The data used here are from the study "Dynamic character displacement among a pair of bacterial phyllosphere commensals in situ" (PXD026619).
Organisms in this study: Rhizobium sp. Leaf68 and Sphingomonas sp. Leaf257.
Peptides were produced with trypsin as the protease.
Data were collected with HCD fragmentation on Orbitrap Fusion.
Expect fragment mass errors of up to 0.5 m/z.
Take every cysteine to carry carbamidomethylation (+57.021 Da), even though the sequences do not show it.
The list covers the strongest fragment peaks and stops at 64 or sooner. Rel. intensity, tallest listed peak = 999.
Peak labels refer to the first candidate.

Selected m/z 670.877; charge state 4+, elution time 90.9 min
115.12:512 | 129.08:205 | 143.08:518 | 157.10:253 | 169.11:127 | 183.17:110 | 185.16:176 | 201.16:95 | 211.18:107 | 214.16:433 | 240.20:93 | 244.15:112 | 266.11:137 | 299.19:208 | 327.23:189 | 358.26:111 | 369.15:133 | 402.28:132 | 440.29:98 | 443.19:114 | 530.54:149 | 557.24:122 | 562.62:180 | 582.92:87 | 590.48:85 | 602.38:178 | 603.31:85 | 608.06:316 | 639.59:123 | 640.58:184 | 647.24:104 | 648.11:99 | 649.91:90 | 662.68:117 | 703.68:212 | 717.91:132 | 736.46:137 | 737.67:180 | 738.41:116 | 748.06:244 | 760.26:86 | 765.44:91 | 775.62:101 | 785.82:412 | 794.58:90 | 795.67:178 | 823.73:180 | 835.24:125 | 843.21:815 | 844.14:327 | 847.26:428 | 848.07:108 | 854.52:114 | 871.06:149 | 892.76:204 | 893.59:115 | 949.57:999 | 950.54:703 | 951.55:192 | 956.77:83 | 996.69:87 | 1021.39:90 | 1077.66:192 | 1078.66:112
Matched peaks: 949.57 is y8 | 843.21 is y14^2 | 950.54 is y8+i | 143.08 is b2 | 115.12 is a2 | 214.16 is b3 | 847.26 is y22^3 | 785.82 is y20^3 | 608.06 is y10^2 | 892.76 is y15^2 | 1077.66 is y9 | 327.23 is b4 | 602.38 is y5 | 402.28 is y3 | 1078.66 is y9+i | 440.29 is b5 | 765.44 is y6 | 1021.39 is y17^2 | 794.58 is y13^2 | 996.69 is b10 | 603.31 is y5+i | 956.77 is y16^2
Matches: {"AAAILAEEKVPLFIHQPSYSILNR": "secure"}
Calculated monoisotopic mass: 2679.4748 Da; Share of listed intensity explained: 53%; Backbone bonds with an ion: 15 of 23; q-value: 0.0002; Observed mass: 2679.479 Da; Residues whose order the peaks leave open: A6-E7, L12-I14, P17-S18, S20-I21, L22-R24